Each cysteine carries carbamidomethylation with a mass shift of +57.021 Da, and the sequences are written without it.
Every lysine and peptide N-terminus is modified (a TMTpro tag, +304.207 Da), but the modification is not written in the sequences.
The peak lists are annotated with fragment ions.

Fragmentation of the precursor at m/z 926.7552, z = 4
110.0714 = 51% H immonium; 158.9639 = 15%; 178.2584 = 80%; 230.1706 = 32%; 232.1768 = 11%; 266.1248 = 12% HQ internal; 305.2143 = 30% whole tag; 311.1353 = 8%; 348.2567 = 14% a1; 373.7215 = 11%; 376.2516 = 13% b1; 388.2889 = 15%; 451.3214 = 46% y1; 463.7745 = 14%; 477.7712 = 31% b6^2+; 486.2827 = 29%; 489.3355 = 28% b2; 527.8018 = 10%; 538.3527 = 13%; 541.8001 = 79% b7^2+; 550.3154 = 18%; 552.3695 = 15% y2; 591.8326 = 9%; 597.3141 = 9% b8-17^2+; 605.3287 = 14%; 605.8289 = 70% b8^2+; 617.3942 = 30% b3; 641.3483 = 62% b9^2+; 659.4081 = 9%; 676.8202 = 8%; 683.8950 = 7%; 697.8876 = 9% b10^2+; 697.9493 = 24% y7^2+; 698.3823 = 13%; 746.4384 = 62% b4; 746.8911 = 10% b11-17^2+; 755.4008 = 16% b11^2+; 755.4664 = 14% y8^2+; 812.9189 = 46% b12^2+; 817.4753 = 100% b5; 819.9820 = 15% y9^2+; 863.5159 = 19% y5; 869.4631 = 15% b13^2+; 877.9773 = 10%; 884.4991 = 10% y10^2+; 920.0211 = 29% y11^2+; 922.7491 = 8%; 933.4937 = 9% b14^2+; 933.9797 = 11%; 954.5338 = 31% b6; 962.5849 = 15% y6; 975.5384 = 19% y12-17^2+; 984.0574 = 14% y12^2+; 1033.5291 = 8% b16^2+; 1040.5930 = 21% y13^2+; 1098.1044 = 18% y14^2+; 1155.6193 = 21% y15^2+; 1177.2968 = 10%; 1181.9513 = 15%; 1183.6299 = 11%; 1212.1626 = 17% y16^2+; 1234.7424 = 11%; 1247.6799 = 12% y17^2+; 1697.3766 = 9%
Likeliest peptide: ALQEAHQQALDDLQAEEDKVN(-17.03)TLTK (confidence 70%); or other (confidence 30%)
Measured neutral mass: 3702.992 Da

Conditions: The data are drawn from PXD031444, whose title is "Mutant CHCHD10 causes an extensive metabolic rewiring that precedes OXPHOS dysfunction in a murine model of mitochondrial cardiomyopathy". organism=Mus musculus. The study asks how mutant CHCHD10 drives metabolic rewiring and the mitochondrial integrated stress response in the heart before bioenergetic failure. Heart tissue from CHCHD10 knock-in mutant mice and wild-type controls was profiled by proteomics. Sample details: material: heart. Protease for the digest: trypsin. Acquisition: HCD on Orbitrap Fusion Lumos.